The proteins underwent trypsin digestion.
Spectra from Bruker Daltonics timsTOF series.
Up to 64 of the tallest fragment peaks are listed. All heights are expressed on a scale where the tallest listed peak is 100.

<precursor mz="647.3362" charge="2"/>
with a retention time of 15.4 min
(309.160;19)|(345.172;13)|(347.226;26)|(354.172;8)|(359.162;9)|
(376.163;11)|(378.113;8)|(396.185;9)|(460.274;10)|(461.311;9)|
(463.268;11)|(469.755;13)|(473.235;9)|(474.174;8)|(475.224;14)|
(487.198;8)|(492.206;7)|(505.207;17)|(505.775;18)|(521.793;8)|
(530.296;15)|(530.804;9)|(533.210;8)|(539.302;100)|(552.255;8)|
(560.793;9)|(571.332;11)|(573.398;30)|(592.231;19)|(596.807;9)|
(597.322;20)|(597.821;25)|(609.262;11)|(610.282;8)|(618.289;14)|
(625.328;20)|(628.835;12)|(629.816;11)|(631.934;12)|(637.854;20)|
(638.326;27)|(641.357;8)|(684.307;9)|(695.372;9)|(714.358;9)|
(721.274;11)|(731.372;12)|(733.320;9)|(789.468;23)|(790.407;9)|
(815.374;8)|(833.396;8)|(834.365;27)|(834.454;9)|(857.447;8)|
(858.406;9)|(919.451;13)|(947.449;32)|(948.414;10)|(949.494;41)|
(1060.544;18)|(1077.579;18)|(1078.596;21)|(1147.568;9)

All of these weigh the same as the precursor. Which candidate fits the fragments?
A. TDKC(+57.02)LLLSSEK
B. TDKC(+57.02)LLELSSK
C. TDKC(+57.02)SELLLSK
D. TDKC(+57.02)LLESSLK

Chosen: C (TDKC(+57.02)SELLLSK).

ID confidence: confident
Explained peaks:
y3	347.226
y5	573.398
y7	789.468
y8	949.494
y9	1077.579
y9 2+	539.302
y10 2+	596.807
b3	345.172
b4	505.207
b5	592.231
b6	721.274
b7	834.365
b8	947.449
b9	1060.544
b10	1147.568
y9-H2O 2+	530.296
b4-H2O	487.198
a8	919.451
p-H2O 2+	638.326
int. KC(+57.02)S	376.163